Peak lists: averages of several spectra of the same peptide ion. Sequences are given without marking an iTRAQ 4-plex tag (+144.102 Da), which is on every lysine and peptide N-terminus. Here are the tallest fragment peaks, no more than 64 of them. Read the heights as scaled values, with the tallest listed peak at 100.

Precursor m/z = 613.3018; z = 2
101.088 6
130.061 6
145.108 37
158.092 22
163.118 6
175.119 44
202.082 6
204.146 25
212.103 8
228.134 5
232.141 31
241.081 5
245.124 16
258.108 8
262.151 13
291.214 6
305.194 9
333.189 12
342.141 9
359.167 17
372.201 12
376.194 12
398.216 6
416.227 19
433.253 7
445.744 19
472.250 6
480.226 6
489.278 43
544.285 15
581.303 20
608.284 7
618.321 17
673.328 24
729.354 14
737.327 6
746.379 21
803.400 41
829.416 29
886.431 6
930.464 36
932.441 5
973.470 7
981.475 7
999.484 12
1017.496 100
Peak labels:
y(1) +R 175.119
y(2) +S 262.151
y(3) +N 376.194
y(4) +L 489.278
y(5) +E 618.321
y(6) +Q 746.379
b(1) +S 232.141
b(2) +T 333.189
b(3) +M(+15.99) 480.226
b(4) +Q 608.284
b(5) +E 737.327
y(1)-NH3 158.092
y(2)-NH3 245.124
y(3)-NH3 359.167
y(4)-NH3 472.250
y(6)-NH3 729.354
y(7)-CH4SO 829.416
y(8)-CH4SO 930.464
b(3)-CH4SO 416.227
b(4)-CH4SO 544.285
b(5)-CH4SO 673.328
a(1) 204.146
a(2) 305.194
precursor-CH4SO²⁺ 581.303
internal NS 202.082
internal LN 228.134
internal QE 258.108
cleaved tag 145.108
Assignment: STM(+15.99)QELNSR, probability 99%
PTMs: oxidation on M3; Chemical formula: C45[13C]3H84N15[15N]O19S; Explained intensity: 66%; Residues whose order the peaks leave open: none

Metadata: The sample was prepared from Arabidopsis thaliana. Fragmented using HCD.